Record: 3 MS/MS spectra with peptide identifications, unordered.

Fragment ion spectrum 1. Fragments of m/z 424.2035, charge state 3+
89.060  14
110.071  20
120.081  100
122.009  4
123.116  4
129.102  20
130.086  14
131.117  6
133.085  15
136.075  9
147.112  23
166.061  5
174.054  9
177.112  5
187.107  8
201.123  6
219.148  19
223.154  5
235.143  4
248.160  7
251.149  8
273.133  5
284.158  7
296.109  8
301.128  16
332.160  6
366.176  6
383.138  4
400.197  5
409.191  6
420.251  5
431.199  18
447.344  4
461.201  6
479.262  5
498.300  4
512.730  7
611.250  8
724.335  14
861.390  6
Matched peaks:
H immonium 110.071
F immonium 120.081
y(1)-H2O 129.102
y(1)-NH3 130.086
Y immonium 136.075
y(1) 147.112
int LS 201.123
a(2) 219.148
int HL-CO 223.154
int HL 251.149
int YH-CO 273.133
y(2) 296.109
int YH 301.128
int VYH 400.197
y(3) 409.191
y(7)++ 431.199
y(8)++ 512.730
y(5) 611.250
y(6) 724.335
y(7) 861.390
ID: FVYHLSDLC[+45.9877]K - high, 90%

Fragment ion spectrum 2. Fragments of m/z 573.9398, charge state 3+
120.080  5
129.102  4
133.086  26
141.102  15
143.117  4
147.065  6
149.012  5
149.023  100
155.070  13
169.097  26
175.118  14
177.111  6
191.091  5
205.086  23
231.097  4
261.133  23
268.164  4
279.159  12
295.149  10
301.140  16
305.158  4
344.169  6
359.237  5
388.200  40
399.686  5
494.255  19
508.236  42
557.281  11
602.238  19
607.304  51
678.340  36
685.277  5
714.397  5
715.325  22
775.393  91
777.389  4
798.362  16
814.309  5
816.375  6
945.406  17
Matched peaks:
int PA-CO 141.102
int PA 169.097
y(1) 175.118
int TE 231.097
int PAV 268.164
y(3) 359.237
y(7)++ 388.200
b(8)-H2O++ 399.686
y(4) 508.236
b(6) 602.238
y(5) 607.304
y(6) 678.340
b(7) 715.325
y(7) 775.393
b(8)-H2O 798.362
b(8) 816.375
b(9) 945.406
ID: AGDKDDITEPAVC[+45.9877]ALR - high, 90%

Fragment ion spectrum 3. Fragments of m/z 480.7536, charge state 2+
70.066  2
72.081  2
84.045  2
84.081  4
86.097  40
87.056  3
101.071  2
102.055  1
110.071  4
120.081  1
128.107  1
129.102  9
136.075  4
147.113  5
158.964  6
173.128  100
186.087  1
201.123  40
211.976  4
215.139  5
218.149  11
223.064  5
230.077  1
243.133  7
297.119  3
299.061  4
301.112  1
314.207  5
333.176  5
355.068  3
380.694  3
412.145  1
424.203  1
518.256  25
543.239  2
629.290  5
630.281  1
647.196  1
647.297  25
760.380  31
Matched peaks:
E-H2O immonium 84.045
K-NH3 immonium 84.081
L/I immonium 86.097
Q immonium 101.071
E immonium 102.055
y(1)-H2O 129.102
y(1) 147.113
a(2) 173.128
int GQ 186.087
b(2) 201.123
int LE-CO 215.139
y(2) 218.149
int LE 243.133
int GQD 301.112
b(3) 314.207
y(3) 333.176
y(7)++ 380.694
y(5) 518.256
y(6)-H2O 629.290
y(6) 647.297
y(7) 760.380
ID: SLLEGQDAK - high, 85%

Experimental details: Enzyme: trypsin. Fragment spectra were generated by HCD and measured on Q Exactive.